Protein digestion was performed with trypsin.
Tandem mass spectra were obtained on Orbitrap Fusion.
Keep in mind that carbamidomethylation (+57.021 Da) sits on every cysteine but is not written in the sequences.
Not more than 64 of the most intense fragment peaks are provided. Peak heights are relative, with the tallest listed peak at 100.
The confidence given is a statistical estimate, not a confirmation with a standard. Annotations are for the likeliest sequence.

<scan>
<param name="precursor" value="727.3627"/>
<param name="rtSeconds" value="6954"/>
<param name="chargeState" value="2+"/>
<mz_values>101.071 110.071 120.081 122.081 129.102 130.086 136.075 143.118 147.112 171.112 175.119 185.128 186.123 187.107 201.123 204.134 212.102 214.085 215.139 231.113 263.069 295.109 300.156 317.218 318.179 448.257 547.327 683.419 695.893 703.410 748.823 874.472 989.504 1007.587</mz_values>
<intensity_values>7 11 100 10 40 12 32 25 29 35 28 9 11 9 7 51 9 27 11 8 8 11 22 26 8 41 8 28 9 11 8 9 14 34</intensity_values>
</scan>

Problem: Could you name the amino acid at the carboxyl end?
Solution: That is lysine (K).

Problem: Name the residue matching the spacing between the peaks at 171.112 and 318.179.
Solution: gap=147.067; residue=phenylalanine (F); residue mass=147.068

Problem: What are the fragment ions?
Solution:
immonium F	120.081
y1-H2O	129.102
y1-NH3	130.086
a2	143.118
y1	147.112
b2	171.112
y2-H2O	186.123
y2-NH3	187.107
y2	204.134
VM internal	231.113
M(+15.99)D internal	263.069
FM(+15.99) internal	295.109
y3	317.218
b3	318.179
y4	448.257
y5	547.327
y7	703.410
y9	874.472
y10	989.504

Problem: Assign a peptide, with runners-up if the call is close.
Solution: VAFM(+15.99)DGNGVVMLGK (99%)

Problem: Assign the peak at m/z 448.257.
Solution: The ion y4 gives the peak at m/z 448.257; it corresponds to the last 4 residues (MLGK), charge 1+.

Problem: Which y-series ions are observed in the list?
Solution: y1, y2, y3, y4, y5, y7, y9 and y10.

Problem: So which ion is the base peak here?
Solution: The peak at m/z 120.081 is assigned to immonium F, which represents the immonium ion of phenylalanine.